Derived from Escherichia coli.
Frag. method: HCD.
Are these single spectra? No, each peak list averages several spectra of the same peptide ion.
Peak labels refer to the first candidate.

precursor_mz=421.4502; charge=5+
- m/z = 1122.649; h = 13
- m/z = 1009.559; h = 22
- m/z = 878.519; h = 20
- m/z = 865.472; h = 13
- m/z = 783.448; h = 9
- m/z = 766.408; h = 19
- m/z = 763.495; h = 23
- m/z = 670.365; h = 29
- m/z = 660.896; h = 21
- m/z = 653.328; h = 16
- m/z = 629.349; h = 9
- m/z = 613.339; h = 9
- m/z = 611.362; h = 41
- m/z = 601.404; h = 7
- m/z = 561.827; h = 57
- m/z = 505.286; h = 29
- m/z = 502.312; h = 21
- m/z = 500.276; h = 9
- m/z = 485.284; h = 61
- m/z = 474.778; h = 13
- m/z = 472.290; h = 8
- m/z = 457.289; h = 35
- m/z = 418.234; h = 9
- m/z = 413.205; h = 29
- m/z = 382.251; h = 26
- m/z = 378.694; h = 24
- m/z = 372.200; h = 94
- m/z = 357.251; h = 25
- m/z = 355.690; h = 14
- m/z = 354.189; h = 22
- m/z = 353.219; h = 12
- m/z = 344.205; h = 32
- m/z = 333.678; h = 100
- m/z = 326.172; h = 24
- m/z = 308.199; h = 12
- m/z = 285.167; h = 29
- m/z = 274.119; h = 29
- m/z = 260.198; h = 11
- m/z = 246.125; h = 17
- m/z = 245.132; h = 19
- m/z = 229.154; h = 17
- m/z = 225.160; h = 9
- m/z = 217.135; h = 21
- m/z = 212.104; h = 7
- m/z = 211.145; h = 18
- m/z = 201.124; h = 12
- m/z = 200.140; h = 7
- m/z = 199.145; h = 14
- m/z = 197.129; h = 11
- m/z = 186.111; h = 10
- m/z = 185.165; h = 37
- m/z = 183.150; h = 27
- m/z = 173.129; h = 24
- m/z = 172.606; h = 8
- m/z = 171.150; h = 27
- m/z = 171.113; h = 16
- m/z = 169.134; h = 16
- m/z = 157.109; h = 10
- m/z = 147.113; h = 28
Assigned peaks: {"147.113": "y(1) +K", "260.198": "y(2) +L", "357.251": "y(3) +P", "763.495": "y(6) +IRH", "382.251": "y(6)²⁺", "878.519": "y(7) +D", "1009.559": "y(8) +M", "505.286": "y(8)²⁺", "1122.649": "y(9) +L", "561.827": "y(9)²⁺", "611.362": "y(10)²⁺ +V", "660.896": "y(11)²⁺ +V", "285.167": "b(2) +RQ", "372.200": "b(3) +S", "485.284": "b(4) +L", "613.339": "b(5) +Q", "670.365": "b(6) +G", "783.448": "b(7) +L", "354.189": "b(3)-H2O", "344.205": "a(3)", "457.289": "a(4)", "171.113": "int(GL)", "171.150": "int(VV-CO)", "173.129": "int(SL-CO)", "183.150": "int(PL-CO)", "199.145": "int(VV)", "201.124": "int(SL)", "211.145": "int(PL)", "217.135": "int(LM-CO)", "245.132": "int(LM)"}
Candidate peptides:
1. RQSLQGLVVLMDIRHPLK [secure]
Calculated monoisotopic mass: 2102.2146 Da
Explained intensity: 61%
Backbone bonds with an ion: 14 of 17
Species: Escherichia coli
Residues whose order the peaks leave open: R1-Q2, I13-H15